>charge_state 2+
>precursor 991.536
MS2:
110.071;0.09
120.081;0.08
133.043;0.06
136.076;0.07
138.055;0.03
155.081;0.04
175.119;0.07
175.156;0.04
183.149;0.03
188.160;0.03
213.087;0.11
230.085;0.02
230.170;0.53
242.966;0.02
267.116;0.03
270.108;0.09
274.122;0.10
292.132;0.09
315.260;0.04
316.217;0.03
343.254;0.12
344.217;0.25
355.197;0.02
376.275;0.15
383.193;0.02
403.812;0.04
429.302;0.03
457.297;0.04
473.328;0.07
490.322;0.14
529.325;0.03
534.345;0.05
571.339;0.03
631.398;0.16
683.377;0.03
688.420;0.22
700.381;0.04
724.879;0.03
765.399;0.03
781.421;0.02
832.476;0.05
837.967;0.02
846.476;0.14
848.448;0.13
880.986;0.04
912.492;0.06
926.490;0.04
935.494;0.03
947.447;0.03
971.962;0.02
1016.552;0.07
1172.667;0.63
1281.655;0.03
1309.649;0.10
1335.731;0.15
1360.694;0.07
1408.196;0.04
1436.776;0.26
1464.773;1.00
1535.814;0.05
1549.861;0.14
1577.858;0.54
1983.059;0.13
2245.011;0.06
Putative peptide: (+229.16)-NLNEK(+229.16)DYELLC(+57.02)L (prob. 99%)
Calculated mass: 1981.0596 Da
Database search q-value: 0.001
Residues whose order the peaks leave open: N1-L2, K5-D6, C11-L12
Fragment ions: b8 1464.773; b6 1172.667; b9 1577.858; intact tag 230.170; a8 1436.776; b7 1335.731; a9 1549.861; y2-H2O 274.122; y2 292.132; immonium Y 136.076; immonium C(cam) 133.043; b4 700.381; b2 457.297; b3 571.339; a2 429.302; int EK(+229.16)DY 765.399; a1 316.217

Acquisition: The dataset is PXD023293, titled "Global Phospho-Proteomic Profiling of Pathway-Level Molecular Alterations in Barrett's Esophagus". The biological material was derived from Homo sapiens. The protease here was trypsin. Recorded on Q Exactive HF-X. Note that fragments of known charge are reported as if singly charged.